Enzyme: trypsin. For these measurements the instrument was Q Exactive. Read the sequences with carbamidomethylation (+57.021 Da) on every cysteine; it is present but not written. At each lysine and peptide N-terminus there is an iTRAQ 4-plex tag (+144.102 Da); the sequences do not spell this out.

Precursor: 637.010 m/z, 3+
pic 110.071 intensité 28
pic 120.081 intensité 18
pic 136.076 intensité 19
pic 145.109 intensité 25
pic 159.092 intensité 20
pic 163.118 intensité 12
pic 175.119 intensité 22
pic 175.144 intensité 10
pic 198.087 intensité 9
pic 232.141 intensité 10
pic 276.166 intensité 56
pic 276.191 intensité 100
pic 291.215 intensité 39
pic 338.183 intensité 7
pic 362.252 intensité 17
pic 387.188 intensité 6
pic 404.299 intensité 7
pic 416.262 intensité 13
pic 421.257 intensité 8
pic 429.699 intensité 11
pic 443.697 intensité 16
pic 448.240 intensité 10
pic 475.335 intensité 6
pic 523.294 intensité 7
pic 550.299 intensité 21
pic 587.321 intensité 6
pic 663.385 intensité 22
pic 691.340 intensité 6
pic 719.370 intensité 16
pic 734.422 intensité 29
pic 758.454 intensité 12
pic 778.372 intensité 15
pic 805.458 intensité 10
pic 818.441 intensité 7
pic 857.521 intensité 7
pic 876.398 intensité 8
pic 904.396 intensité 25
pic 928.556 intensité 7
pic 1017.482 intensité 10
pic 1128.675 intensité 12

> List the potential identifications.
1. IYELAAGGTAVGTGLN[Deamidated]TR: 0.98

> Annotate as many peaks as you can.
y2 at 276.17, b5 at 734.42, whole tag at 145.11, b4 at 663.39, y1 at 175.12, b3 at 550.30, Imm-Y at 136.08, y7 at 719.37, b6 at 805.46, b2 at 421.26, y8 at 818.44, internal-TGLN[Deamidated] at 387.19

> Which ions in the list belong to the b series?
b2, b3, b4, b5 and b6.